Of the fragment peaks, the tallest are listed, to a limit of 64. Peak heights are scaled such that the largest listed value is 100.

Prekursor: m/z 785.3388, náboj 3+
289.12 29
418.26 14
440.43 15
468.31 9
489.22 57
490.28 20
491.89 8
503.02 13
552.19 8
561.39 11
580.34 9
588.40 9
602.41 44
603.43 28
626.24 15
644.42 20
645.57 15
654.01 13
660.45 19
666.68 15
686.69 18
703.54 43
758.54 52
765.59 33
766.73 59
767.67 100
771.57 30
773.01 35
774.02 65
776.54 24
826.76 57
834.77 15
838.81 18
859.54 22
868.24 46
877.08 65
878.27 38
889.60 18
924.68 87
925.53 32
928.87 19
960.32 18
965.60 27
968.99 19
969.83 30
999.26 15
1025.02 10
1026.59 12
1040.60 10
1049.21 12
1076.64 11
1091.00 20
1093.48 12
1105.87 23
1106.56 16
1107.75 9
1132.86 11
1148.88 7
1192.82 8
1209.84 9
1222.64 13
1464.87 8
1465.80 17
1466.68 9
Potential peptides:
1. M[+15.9949]AFDYYASGAEDQWTLAENR	almost certain, 99%
PTMs: oxidation on M1
Mass error: -0.5 ppm
Intensity explained: 41%
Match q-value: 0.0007
Order taken from the database: M1-Y5, Y6-S8, G9-A10, D12-Q13, N19-R20
Annotation: 924.68: b16-H2O^2, 877.08: b15^2, 489.22: y4, 826.76: b14^2, 868.24: b15-H2O^2, 602.41: y5, 703.54: y6, 289.12: y2, 965.60: b8, 644.42: b5, 490.28: y4 M+1, 968.99: b17^2, 660.45: b12-H2O^2, 889.60: y7, 1465.80: b13, 626.24: b5-H2O, 418.26: y3, 1222.64: b11, 1093.48: b10, 1132.86: y9, 1466.68: b13 M+1

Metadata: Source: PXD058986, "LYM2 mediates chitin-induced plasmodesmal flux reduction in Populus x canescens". Sampled organism(s): Populus tremula x Populus alba. Sample details: strain: INRA 717-1B4; material: leaf; extract: chitin bead affinity pull-down, SDS-PAGE gel slice in-gel tryptic digest. The enzyme used for digestion was trypsin. Analysis was carried out on LTQ Orbitrap Velos. Fragments were measured at unit resolution, so match them within 0.5 m/z.